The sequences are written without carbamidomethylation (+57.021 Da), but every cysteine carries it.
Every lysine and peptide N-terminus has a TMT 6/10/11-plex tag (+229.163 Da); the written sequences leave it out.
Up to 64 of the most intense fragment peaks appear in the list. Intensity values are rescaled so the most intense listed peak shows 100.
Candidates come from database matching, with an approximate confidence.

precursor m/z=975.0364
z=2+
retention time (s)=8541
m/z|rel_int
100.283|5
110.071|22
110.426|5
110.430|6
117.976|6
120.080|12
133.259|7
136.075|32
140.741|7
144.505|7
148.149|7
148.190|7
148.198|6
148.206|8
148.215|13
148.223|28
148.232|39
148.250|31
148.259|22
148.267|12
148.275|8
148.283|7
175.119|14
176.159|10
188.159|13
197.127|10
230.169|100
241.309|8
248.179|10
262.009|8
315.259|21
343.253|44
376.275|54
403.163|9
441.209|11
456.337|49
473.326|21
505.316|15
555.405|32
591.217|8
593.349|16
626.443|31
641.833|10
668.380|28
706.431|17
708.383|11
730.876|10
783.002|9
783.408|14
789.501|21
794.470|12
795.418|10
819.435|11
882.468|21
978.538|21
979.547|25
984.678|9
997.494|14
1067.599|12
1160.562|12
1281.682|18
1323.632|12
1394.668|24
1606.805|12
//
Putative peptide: LLVAYYDVDYEK (firm, 99%)
PTMs: only the fixed ones
Chemical formula: C87[13C]8H143N15[15N]2O26
Error: -0.9 ppm
Intensity explained: 51%
Bonds covered: 11 of 11
Neutral mass: 1948.058 Da
Fragment annotation: 136.075 -> imm. Y | 230.169 -> tag ion | 315.259 -> a1 | 343.253 -> b1 | 376.275 -> y1 | 456.337 -> b2 | 505.316 -> y2 | 555.405 -> b3 | 626.443 -> b4 | 668.380 -> y3 | 783.408 -> y4 | 789.501 -> b5 | 882.468 -> y5 | 997.494 -> y6 | 1067.599 -> b7 | 1160.562 -> y7 | 1281.682 -> b9 | 1323.632 -> y8 | 1394.668 -> y9 | 1606.805 -> y11

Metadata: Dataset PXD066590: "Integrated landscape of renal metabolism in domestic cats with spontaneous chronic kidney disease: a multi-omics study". Origin (species): Felis catus. The protein sample was treated with trypsin for digestion. The mass spectrometer used for acquisition was Orbitrap Fusion Lumos.